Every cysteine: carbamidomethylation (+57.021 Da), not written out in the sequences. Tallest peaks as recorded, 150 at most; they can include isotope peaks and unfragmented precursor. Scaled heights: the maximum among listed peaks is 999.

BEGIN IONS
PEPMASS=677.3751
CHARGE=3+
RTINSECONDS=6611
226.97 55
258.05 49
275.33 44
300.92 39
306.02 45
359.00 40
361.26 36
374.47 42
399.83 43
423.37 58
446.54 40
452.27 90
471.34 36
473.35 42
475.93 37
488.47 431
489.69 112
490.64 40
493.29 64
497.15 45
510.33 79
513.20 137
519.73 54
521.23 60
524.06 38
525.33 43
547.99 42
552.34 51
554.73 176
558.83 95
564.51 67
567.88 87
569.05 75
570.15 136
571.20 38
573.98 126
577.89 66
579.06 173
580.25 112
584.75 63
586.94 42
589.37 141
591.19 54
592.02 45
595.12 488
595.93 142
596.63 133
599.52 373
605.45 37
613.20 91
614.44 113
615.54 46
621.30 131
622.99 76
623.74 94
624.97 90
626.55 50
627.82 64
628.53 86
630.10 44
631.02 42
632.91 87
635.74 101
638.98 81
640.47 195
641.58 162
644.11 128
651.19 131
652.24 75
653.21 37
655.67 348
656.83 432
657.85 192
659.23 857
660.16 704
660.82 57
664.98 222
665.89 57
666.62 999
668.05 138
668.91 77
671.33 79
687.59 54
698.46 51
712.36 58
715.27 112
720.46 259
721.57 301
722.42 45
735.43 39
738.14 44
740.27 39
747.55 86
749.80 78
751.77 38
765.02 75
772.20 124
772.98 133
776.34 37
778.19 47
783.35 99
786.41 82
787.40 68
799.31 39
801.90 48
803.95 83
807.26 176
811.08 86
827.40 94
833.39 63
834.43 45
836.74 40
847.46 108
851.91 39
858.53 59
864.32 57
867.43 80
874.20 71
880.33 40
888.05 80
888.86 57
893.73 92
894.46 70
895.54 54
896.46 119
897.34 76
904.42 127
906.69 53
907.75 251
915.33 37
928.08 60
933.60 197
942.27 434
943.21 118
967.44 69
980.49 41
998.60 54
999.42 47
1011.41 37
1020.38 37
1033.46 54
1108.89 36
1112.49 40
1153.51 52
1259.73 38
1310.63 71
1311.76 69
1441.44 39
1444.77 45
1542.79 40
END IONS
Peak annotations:
y4 488.47
y5 589.37
y6 720.46
y7 833.39
y8 904.42
y9 1033.46
y10^2+ 567.88
b6 613.20
b8 783.35
b9 896.46
b12^2+ 599.52
b13 1310.63
b13^2+ 655.67
b14^2+ 721.57
b15 1542.79
b15^2+ 772.20
b18^2+ 942.27
y17-18^2+ 907.75
b18-18^2+ 933.60
b9 isotope 897.34
b13 isotope 1311.76
Likeliest peptide: VVEADVVALTEALMTELVK (prob. 99%)
Precursor mass error: +0.9 ppm | Backbone bonds with an ion: 10 of 18 | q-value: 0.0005 | Precursor neutral mass: 2029.103 Da | Order taken from the database: V1-V6, V7-A8, E16-V18

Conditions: The protein sample was treated with trypsin for digestion. The fragments were produced by CID. The fragment scans are low resolution (about ±0.5 m/z).